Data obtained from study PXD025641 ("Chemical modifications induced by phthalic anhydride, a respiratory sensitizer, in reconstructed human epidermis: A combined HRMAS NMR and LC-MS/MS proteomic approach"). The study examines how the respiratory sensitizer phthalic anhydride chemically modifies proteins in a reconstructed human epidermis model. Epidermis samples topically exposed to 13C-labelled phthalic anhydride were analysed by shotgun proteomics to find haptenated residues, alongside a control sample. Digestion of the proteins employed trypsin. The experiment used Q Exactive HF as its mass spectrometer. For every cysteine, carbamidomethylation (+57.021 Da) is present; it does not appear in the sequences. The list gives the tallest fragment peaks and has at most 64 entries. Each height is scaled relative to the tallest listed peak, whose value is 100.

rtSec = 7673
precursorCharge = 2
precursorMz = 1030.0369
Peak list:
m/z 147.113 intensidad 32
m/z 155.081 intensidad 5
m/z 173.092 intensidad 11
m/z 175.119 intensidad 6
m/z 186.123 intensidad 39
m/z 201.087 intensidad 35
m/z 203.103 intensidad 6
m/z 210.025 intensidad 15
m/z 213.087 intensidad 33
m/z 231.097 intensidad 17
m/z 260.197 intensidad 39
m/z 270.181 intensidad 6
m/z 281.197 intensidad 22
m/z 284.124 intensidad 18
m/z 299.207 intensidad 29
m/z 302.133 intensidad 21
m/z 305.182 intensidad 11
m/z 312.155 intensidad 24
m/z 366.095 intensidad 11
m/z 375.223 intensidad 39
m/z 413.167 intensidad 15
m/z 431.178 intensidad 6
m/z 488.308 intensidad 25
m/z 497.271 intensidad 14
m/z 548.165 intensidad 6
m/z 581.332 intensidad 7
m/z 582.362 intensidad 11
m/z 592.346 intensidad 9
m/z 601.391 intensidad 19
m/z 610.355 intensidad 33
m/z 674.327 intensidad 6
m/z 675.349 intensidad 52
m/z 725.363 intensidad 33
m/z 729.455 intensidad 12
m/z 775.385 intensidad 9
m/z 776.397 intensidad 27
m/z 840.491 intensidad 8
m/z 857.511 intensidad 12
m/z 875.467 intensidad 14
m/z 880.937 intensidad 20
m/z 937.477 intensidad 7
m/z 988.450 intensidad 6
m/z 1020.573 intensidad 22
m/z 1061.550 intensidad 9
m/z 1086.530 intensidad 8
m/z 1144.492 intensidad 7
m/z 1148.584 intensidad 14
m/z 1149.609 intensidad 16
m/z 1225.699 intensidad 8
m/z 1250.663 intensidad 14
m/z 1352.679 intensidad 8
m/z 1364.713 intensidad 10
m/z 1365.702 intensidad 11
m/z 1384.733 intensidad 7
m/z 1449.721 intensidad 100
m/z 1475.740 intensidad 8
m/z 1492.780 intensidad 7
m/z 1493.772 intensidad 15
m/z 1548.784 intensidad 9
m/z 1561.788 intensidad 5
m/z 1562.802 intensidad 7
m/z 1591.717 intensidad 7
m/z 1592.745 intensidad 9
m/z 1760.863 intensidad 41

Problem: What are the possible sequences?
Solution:
1) GKIPDVPGFSWVTPCISAK - high, 99%

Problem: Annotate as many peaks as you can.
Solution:
1449.721  y13
675.349  y6
1760.863  y16
186.123  b2
610.355  b6
213.087  internal PD
725.363  y13(2+)
147.113  y1
299.207  b3
776.397  y7
312.155  internal PDV
281.197  b3-H2O
880.937  y16(2+)
875.467  y8
1148.584  y10
305.182  y3
582.362  a6
1061.550  y9
1548.784  y14
592.346  b6-H2O
1352.679  y12
1384.733  b13
937.477  y17(2+)
674.327  internal PGFSWV
155.081  internal PG

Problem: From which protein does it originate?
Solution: Arginase-1 (ARG1, P05089), residues 154 to 172.

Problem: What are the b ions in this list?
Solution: b2, b3, b6 and b13.

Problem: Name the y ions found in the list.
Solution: y1, y3, y6, y7, y8, y9, y10, y12, y13, y14, y16 and y17.